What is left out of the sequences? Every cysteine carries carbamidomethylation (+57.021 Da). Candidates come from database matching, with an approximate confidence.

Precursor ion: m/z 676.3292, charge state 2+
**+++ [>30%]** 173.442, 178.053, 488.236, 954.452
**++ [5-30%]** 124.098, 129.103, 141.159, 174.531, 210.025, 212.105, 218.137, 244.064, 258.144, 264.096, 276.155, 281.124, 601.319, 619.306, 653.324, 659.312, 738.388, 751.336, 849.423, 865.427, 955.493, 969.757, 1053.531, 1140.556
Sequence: NPSVSEHLPDEK
Reliability: 0.99
Competing matches: none found
Mass error: +1.7 ppm; Explained intensity: 47%; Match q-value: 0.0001; Neutral mass: 1350.644 Da
Fragment annotation: 488.236: y4 | 954.452: y8 | 258.144: y2-H2O | 601.319: y5 | 619.306: y11(2+) | 276.155: y2 | 751.336: b7 | 1053.531: y9 | 212.105: b2 | 1140.556: y10 | 281.124: b3-H2O | 849.423: y7-H2O | 738.388: y6 | 129.103: y1-H2O

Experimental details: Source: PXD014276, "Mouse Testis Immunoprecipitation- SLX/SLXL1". Origin (species): Mus musculus. Experimental condition: material: testis lysate; treatment: SLX/SLXL1 antibody immunoprecipitation. enzyme=trypsin. Fragment ions were generated by HCD.